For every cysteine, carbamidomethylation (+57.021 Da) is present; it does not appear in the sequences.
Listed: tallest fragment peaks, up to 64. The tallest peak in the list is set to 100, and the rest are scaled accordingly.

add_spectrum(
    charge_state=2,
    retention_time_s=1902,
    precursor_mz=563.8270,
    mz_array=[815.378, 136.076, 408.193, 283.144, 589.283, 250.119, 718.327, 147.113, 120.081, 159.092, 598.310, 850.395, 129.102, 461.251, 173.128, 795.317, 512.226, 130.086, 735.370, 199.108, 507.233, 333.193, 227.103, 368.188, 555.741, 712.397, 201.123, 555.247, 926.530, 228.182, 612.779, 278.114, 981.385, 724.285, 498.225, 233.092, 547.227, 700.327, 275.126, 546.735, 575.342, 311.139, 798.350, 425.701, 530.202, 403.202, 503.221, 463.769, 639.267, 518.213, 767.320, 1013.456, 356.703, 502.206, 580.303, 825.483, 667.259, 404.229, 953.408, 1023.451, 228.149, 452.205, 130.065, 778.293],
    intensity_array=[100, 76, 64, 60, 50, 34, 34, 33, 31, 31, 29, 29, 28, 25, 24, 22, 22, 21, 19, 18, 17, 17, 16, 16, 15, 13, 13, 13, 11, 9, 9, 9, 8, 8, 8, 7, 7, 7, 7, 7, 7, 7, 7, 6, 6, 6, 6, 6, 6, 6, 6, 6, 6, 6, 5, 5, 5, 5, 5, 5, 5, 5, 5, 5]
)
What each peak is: 147.113: y_1 +K | 575.342: y_5 | 712.397: y_6 +H | 356.703: y_6(2+) | 825.483: y_7 +L | 926.530: y_8 +T | 463.769: y_8(2+) | 201.123: b_2 +SL | 129.102: y_1-H2O | 130.086: y_1-NH3 | 173.128: a_2
Suggested sequence: SLTLHDLSLK
P(correct): 90%
Molecular formula: C50H87N13O16
Theoretical neutral mass: 1125.6394 Da
Mass error: +0.1 ppm
Explained intensity: 15%
Cleavages seen: 5 of 9
Precursor neutral mass: 1125.639 Da
Residues the ladder does not order: S1-L2, D6-L9
Further peaks fit a co-eluting peptide: YFPEWNNR (2+, m/z 563.26): 311.139: b_2 | 403.202: y_3 | 408.193: b_3 | 589.283: y_4 | 718.327: y_5 | 815.378: y_6

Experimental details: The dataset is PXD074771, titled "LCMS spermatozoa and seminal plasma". The sample was prepared from Equus caballus. The sample: material: spermatozoa (semen pellet). Protein digestion was performed with trypsin. Acquisition details: instrument Q Exactive HF, fragmentation HCD.